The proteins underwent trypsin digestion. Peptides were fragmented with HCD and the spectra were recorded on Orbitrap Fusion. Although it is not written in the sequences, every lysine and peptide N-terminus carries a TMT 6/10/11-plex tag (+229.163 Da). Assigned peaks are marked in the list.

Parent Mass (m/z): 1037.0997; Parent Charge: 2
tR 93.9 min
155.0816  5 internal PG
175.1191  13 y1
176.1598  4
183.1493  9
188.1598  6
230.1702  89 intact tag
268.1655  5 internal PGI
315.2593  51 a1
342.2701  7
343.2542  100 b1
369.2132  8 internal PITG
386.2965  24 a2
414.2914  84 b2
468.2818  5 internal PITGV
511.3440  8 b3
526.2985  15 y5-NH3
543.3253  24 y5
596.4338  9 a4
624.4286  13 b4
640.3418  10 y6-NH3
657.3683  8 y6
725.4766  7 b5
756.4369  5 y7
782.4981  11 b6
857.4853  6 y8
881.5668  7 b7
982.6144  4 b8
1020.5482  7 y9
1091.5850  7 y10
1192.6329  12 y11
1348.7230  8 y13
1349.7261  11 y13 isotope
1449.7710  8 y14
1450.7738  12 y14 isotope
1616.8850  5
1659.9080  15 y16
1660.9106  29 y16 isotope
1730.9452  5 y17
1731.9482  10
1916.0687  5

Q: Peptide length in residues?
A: 18 residues.

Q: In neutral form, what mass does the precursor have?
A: Neutral mass: 2072.185 Da; formula: (m/z − 1.00728) × 2.

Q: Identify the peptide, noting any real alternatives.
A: LAPITGVTAYTVNPGITR
Estimated probability: 0.99

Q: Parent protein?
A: Alcohol dehydrogenase (Adh, P00334), residues 170 to 187 (other genes whose proteins hold it: 1).

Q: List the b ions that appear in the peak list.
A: b1, b2, b3, b4, b5, b6, b7 and b8.

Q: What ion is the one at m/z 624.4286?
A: Assignment for m/z 624.4286: b4, i.e. the first 4 residues (LAPI), charge 1+.